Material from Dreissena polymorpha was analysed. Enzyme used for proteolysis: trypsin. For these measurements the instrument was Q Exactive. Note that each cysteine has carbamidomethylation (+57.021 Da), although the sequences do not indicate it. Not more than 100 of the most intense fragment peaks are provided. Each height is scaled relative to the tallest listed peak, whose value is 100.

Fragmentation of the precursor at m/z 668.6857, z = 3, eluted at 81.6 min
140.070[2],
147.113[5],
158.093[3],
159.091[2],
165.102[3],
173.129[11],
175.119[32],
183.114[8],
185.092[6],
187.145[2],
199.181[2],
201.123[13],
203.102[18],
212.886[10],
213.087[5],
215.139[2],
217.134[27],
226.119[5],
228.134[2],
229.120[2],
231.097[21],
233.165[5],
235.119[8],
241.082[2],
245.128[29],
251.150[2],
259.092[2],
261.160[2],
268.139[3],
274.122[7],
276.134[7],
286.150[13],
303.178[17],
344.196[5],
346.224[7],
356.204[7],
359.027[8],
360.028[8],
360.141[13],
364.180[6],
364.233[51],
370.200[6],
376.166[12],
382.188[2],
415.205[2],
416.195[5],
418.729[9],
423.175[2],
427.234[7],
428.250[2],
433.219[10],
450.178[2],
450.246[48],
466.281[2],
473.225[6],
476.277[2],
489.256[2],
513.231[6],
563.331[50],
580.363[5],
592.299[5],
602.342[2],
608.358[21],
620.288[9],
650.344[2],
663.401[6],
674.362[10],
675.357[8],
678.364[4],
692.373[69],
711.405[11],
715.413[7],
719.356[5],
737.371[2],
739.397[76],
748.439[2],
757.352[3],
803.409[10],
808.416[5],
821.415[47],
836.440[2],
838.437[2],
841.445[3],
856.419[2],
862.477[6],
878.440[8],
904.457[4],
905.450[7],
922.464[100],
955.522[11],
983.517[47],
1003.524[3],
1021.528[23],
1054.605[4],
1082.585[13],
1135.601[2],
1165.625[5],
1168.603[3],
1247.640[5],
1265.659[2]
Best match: LLHPFMPFVTEELFQR [firm]
Mods: none; Chemical formula: C96H142N22O23S; Explained intensity: 83%; Cleavages seen: 12 of 15; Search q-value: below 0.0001; Precursor neutral mass: 2003.035 Da
Assignments:
158.093  y1-NH3
173.129  int VT-CO
175.119  y1
183.114  int VT-H2O
199.181  a2
201.123  int VT
203.102  int TE-CO
213.087  int TE-H2O
217.134  int PF-CO
231.097  int TE
233.165  int LF-CO
235.119  int HP
241.082  int EE-H2O
245.128  int PF
251.150  int LH
259.092  int EE
261.160  int LF
276.134  int FQ
286.150  y2-NH3
303.178  y2
344.196  int PFV
346.224  b3-H2O
360.141  int TEE
364.233  b3
370.200  b6(2+)
376.166  int PFM
382.188  int HPF
418.729  b7(2+)
433.219  y3-NH3
450.246  y3
473.225  int PFMP
513.231  int HPFM
563.331  y4
580.363  a5
608.358  b5
620.288  int PFMPF
674.362  y5-H2O
692.373  y5
711.405  a6
719.356  int PFMPFV
739.397  b6
803.409  y6-H2O
821.415  y6
904.457  y7-H2O
922.464  y7
955.522  a8
983.517  b8
1003.524  y8-H2O
1021.528  y8
1082.585  b9
1165.625  b10-H2O
1168.603  y9
1247.640  y10-H2O
1265.659  y10